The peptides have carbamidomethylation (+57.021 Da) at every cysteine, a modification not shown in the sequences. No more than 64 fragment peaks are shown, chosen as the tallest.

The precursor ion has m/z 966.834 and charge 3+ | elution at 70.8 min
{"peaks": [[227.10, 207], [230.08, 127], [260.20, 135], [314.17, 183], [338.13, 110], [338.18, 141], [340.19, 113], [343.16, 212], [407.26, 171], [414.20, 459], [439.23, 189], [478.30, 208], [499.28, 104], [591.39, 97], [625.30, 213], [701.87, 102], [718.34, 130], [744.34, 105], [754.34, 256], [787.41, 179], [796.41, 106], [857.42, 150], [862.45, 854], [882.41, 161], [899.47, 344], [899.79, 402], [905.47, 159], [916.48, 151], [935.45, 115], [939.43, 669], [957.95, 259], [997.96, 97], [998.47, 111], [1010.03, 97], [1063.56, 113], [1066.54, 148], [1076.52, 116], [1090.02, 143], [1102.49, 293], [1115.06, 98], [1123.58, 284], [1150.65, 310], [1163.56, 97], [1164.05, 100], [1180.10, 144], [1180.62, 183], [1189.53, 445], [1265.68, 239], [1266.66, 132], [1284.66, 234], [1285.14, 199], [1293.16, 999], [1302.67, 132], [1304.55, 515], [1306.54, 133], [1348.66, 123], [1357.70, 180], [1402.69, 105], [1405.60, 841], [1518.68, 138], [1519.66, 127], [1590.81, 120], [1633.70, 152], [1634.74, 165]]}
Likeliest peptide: AIEPELNNADKITSHDSSTNGLIAFIK (firm)
Molecular formula: C126H204N34O44 | Protein match: Glucose-6-phosphate isomerase (100115189, A0A7M6UW58) | Position in protein: 527-553 | Residues whose order the peaks leave open: A1-I2, P4-E5, N8-I12, T13-S14, S17-L22, I26-K27
Assignments:
* 1293.16 = y24++
* 862.45 = y24+++
* 1150.65 = y11
* 1123.58 = y21++
* 1265.68 = y12
* 1284.66 = y24-NH3++
* 478.30 = y4
* 439.23 = internal ITSH
* 314.17 = b3
* 1357.70 = y25++
* 407.26 = y3
* 1066.54 = y20++
* 1180.10 = y22++
* 260.20 = y2
* 1348.66 = y25-H2O++
* 1590.81 = y15
* 935.45 = b9-NH3
* 340.19 = internal IEP
* 701.87 = y13++
* 1115.06 = y21-NH3++
* 591.39 = y5

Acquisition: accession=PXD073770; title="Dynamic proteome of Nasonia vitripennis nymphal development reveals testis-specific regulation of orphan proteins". The biological material was derived from Nasonia vitripennis. Enzyme used for proteolysis: trypsin. Run on Q Exactive HF.